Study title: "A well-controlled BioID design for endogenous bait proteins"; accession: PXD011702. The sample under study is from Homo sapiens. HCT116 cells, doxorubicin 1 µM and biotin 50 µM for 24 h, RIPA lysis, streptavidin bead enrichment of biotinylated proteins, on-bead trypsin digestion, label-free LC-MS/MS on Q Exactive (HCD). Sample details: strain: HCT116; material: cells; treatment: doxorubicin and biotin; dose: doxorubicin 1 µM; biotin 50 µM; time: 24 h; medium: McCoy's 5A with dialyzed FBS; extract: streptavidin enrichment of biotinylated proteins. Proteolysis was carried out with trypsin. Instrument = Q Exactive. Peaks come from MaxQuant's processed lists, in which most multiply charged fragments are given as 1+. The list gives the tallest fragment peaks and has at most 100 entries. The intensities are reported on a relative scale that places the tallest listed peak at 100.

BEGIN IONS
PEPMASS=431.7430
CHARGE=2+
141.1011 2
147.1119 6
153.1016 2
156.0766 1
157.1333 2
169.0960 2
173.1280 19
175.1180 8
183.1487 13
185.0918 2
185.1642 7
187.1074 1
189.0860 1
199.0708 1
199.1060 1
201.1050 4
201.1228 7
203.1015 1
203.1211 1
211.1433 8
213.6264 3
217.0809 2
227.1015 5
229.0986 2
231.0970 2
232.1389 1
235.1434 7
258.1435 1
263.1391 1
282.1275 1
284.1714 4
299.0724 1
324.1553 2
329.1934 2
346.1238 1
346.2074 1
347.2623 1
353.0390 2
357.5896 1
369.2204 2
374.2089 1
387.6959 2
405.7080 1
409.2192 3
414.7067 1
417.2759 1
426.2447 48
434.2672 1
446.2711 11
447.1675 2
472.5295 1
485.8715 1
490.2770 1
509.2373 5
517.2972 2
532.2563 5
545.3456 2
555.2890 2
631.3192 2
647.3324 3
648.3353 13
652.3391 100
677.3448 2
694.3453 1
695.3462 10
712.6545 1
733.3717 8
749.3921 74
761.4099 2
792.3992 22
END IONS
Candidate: IPPEPPGR, 0.99
Modifications: none
Explained intensity: 58%
Cleavages seen: 7 of 7
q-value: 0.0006
Source protein: SAP30-binding protein (SAP30BP, Q9UHR5)
Location: 119-126
Explained peaks: 175.1180 = y1, 232.1389 = y2, 329.1934 = y3, 426.2447 = y4, 213.6264 = y4^2, 555.2890 = y5, 652.3391 = y6, 749.3921 = y7, 211.1433 = b2, 409.2192 = y4-17, 183.1487 = a2, 199.1060 = internal-PE-28, 227.1015 = internal-PE, 324.1553 = internal-PPE